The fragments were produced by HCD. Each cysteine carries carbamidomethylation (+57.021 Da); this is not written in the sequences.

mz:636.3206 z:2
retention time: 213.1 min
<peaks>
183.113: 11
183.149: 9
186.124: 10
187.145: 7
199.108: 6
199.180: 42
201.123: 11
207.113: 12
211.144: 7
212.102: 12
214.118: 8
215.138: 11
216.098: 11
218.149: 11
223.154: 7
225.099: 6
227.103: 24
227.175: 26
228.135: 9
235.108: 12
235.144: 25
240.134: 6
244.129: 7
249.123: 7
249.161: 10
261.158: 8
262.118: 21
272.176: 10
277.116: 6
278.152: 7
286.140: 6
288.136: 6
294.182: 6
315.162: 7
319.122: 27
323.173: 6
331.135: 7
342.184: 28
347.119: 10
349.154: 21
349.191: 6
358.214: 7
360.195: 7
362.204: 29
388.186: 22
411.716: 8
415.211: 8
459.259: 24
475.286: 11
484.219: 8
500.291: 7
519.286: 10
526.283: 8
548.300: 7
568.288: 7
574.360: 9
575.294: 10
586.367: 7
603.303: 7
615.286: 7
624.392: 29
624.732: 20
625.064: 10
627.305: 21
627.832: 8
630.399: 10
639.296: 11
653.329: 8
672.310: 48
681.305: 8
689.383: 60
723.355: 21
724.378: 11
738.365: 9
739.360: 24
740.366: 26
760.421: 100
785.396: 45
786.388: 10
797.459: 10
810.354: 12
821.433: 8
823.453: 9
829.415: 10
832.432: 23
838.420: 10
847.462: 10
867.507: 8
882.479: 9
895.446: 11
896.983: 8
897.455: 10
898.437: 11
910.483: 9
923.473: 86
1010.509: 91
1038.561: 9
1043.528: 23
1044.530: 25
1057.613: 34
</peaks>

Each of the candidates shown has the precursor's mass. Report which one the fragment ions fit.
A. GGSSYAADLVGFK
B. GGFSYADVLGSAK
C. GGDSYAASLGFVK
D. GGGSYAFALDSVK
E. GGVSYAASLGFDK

Answer: B, GGFSYADVLGSAK. How many b and y ions does each candidate match? 1 for A, 10 for B, 0 for C, 0 for D and 2 for E.

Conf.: almost certain, 99%
Labelled peaks:
mz,ion
218.149,y2
362.204,y4
475.286,y5
574.360,y6
689.383,y7
760.421,y8
923.473,y9
1010.509,y10
262.118,b3
349.154,b4
201.123,y2-NH3
331.135,b4-H2O
627.305,parent-H2O++
216.098,internal GSA
286.140,internal ADV